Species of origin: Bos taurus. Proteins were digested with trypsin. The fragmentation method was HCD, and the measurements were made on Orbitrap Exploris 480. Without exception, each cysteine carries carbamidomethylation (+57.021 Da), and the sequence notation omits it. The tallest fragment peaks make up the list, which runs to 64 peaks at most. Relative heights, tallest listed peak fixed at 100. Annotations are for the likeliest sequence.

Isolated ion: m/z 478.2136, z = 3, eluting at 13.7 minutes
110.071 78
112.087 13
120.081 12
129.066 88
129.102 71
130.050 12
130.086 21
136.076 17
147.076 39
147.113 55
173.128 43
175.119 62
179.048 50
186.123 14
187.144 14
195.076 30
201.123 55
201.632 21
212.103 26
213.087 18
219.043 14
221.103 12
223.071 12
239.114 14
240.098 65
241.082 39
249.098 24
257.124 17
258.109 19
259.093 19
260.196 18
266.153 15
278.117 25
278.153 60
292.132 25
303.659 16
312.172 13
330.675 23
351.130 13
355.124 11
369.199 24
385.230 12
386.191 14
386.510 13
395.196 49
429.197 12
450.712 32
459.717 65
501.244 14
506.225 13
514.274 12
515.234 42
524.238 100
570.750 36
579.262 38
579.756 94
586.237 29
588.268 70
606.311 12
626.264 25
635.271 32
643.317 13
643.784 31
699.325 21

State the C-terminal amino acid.
Arginine, R.

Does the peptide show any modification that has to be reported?
No, nothing to report.

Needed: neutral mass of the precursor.
Evaluating 3 × (m/z − 1.00728) gives 1431.619 Da.

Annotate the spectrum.
112.087 is R-NH3 immonium, 175.119 is y1, 201.632 is y3++, 240.098 is b2-H2O, 241.082 is b2-NH3, 257.124 is internal-QQ, 258.109 is b2, 259.093 is internal-EE, 266.153 is y4++, 330.675 is y5++, 385.230 is y3-NH3, 386.191 is y6-H2O++, 395.196 is y6++, 450.712 is y7-H2O++, 459.717 is y7++, 514.274 is y4-NH3, 515.234 is y8-H2O++, 524.238 is y8++, 579.262 is y9-H2O++, 579.756 is y9-NH3++, 588.268 is y9++, 643.317 is y5-NH3, 643.784 is y10-NH3++

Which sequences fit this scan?
EQQEEEEEARR [0.99]

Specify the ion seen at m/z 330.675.
m/z 330.675 corresponds to y5++, i.e. the last 5 residues (EEARR), charge 2+.

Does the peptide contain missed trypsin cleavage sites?
1 missed: after R10.

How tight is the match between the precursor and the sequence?
Taking 478.2148 as the calculated m/z, the error equals -2.5 ppm.

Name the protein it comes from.
Myosin-10 (MYH10, Q27991), residues 1350 to 1360.